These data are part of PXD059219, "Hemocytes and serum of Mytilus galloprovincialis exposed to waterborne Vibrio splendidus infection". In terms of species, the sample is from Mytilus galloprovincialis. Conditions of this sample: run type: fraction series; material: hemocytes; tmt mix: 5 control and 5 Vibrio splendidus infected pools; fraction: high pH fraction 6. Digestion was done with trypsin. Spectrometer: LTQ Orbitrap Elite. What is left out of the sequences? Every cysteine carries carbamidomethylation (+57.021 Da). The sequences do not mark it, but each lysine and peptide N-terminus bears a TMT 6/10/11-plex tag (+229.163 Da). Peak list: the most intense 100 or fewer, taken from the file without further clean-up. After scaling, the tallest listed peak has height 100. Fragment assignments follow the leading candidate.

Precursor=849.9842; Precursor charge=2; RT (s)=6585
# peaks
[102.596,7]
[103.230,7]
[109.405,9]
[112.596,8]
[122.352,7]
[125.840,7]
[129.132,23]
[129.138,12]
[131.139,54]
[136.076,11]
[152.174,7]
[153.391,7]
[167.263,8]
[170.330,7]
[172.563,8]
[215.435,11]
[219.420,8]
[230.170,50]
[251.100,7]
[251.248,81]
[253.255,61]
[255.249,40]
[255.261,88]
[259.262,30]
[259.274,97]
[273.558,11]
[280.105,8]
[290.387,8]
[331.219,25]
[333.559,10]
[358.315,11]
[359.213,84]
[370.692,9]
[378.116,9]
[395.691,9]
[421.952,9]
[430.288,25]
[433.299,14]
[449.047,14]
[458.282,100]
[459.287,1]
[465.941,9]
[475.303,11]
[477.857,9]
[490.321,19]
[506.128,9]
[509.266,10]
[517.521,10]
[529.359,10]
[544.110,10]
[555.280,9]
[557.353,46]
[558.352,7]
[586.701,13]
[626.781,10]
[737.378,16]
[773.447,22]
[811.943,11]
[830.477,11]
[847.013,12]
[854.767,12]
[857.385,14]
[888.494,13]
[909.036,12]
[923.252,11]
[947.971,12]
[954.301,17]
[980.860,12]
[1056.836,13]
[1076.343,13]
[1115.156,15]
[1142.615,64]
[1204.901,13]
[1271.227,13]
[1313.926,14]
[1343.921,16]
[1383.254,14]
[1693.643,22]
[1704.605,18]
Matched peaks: y(2) +GK 433.299, y(3) +G 490.321, y(5) +PW 773.447, y(6) +G 830.477, y(10) 1142.615, b(1) +E 359.213, b(2) +V 458.282, b(3) +V 557.353, a(1) 331.219, a(2) 430.288, a(3) 529.359, whole tag 230.170, reporter ion 129.132, reporter ion 129.138, reporter ion 131.139, b(2) iso1 459.287, b(3) iso1 558.352
Call: EVVPASGGPWGGK (confidence 0.99)
Modified residues: only the fixed ones | Formula: C72[13C]8H125N17[15N]2O21 | Calculated monoisotopic mass: 1697.9507 Da | Precursor mass error: +1.9 ppm | Cleavages seen: 7 of 12 | Observed mass: 1697.954 Da